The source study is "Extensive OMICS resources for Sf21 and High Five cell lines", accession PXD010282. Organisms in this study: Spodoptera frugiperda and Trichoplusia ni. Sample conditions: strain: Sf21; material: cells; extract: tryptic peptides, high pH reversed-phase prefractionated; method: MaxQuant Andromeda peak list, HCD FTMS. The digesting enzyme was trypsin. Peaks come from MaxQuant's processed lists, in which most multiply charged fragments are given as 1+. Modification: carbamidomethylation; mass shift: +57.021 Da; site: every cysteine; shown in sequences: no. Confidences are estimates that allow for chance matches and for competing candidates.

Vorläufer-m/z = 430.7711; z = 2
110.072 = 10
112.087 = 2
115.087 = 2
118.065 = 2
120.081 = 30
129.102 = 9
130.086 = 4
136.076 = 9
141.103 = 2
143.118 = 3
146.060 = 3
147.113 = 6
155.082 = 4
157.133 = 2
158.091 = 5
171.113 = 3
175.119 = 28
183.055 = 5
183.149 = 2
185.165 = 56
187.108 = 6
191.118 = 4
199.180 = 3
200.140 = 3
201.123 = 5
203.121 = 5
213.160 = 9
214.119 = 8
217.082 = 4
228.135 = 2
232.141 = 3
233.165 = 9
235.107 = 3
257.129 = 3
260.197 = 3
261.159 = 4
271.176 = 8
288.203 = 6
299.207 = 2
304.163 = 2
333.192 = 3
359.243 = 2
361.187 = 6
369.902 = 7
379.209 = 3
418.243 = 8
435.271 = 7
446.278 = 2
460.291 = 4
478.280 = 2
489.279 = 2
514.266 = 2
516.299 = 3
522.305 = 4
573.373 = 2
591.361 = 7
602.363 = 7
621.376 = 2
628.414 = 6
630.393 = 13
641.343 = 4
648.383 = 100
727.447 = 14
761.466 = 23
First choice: VLGGVFLR
Confidence in the match: 99%
Molecular formula: C41H69N11O9
Cleavages seen: 6 of 7
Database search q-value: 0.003
Peaks accounted for: immonium R-NH3 = 112.087, immonium F = 120.081, internal LG-CO = 143.118, y1-NH3 = 158.091, internal LG = 171.113, y1 = 175.119, a2 = 185.165, b2 = 213.160, internal GGV = 214.119, internal LGG = 228.135, internal FL-CO = 233.165, internal FL = 261.159, y2-NH3 = 271.176, y2 = 288.203, internal GVF = 304.163, internal GGVF = 361.187, y3-NH3 = 418.243, y3 = 435.271, y5 = 591.361, y6 = 648.383, y7 = 761.466